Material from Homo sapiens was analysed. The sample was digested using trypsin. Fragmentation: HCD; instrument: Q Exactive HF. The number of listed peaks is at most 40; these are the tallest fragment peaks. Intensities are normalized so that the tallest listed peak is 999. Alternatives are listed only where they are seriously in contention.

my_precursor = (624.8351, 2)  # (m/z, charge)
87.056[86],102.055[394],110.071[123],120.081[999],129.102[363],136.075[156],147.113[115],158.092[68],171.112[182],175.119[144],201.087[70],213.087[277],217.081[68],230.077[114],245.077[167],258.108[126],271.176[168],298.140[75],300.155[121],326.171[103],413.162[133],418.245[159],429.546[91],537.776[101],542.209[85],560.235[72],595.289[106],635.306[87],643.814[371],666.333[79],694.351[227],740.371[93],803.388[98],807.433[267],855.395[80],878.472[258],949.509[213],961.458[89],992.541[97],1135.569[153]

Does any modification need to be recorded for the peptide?
The answer is no.

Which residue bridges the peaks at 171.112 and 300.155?
A difference of 129.043 is observed; it matches glutamate (E), residue mass 129.043.

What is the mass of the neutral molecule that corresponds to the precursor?
From (m/z − 1.00728) × 2 we get 1247.656 Da.

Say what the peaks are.
175.119 y1 +R; 694.351 y5; 807.433 y6 +L; 878.472 y7 +A; 949.509 y8 +A; 1135.569 y10 +GE; 171.112 b2 +LG; 300.155 b3 +E; 961.458 b9; 158.092 y1-NH3; 271.176 y2-NH3; 258.108 int. GEA; 87.056 immonium N; 102.055 immonium E; 136.075 immonium Y

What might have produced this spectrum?
  LGEAALNEYLR | very high